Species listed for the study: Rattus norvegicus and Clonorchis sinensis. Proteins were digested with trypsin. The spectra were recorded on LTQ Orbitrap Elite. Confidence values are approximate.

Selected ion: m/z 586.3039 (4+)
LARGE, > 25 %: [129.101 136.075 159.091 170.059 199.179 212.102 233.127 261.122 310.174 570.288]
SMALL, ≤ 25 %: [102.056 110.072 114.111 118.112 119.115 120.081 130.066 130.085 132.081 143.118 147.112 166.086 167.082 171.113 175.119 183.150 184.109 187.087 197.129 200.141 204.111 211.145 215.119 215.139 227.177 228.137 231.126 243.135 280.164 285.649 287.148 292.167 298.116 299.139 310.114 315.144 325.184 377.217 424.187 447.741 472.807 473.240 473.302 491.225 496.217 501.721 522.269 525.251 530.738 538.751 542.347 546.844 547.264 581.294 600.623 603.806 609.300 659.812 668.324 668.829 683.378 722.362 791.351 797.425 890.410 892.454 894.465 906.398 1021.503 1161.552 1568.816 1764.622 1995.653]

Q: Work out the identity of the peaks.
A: y1 +K at 147.112, y2 +Y at 310.174, y3 +Y at 473.240, y4 +P at 570.288, y4²⁺ at 285.649, y5 +L at 683.378, y6 +N at 797.425, y7 +P at 894.465, y7²⁺ at 447.741, b2 +WQ at 315.144, b9²⁺ at 547.264, b10²⁺ +L at 603.806, b11²⁺ +E at 668.324, y1-H2O at 129.101, y1-NH3 at 130.085, y2-H2O at 292.167, b2-NH3 at 298.116, b6-H2O at 791.351, b7-NH3 at 906.398, b9-NH3²⁺ at 538.751, b11-NH3²⁺ at 659.812, a2 at 287.148, internal-LPN at 325.184, internal-PYY at 424.187, E immonium at 102.056, H immonium at 110.072, Y immonium at 136.075, W immonium at 159.091, b11²⁺ isotope at 668.829

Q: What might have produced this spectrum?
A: WQNDKHNLGLELPNLPYYK
Confidence: firm, 99%

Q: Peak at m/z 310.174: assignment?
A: It is y2 at m/z 310.174: the last 2 residues (YK), charge 1+.

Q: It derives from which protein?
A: glutathione transferase (CLF_106403, H2KRI2, Clonorchis sinensis), residues 41 to 59; the same sequence is also encoded elsewhere (other genes: 1).

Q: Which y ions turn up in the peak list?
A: y1, y2, y3, y4, y5, y6 and y7.